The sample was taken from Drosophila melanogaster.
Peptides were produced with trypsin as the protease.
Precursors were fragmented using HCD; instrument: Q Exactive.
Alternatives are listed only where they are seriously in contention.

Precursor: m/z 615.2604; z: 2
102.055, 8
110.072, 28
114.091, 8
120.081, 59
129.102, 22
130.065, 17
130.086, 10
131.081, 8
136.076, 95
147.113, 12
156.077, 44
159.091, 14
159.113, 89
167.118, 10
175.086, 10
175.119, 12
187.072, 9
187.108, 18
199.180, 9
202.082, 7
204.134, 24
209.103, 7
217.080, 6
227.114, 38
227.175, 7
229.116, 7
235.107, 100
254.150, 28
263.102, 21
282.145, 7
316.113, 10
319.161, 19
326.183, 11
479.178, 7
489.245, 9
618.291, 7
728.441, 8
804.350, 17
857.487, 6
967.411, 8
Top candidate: DFYGEEYVAH (near certain)
Molecular formula: C57H72N12O19
Backbone bonds with an ion: 7 of 9
Specificity: one end was not made by the enzyme
Identified fragments:
102.055, 8 Imm-E
110.072, 28 Imm-H
114.091, 8 ?
120.081, 59 Imm-F
129.102, 22 ?
130.065, 17 ?
130.086, 10 ?
131.081, 8 ?
136.076, 95 Imm-Y
147.113, 12 ?
156.077, 44 y1
159.091, 14 ?
159.113, 89 ?
167.118, 10 ?
175.086, 10 ?
175.119, 12 ?
187.072, 9 internal GE
187.108, 18 ?
199.180, 9 ?
202.082, 7 ?
204.134, 24 ?
209.103, 7 y2-H2O
217.080, 6 ?
227.114, 38 y2
227.175, 7 ?
229.116, 7 ?
235.107, 100 a2
254.150, 28 ?
263.102, 21 b2
282.145, 7 ?
316.113, 10 internal GEE
319.161, 19 ?
326.183, 11 y3
479.178, 7 internal YGEE
489.245, 9 y4
618.291, 7 y5
728.441, 8 ?
804.350, 17 y7
857.487, 6 ?
967.411, 8 y8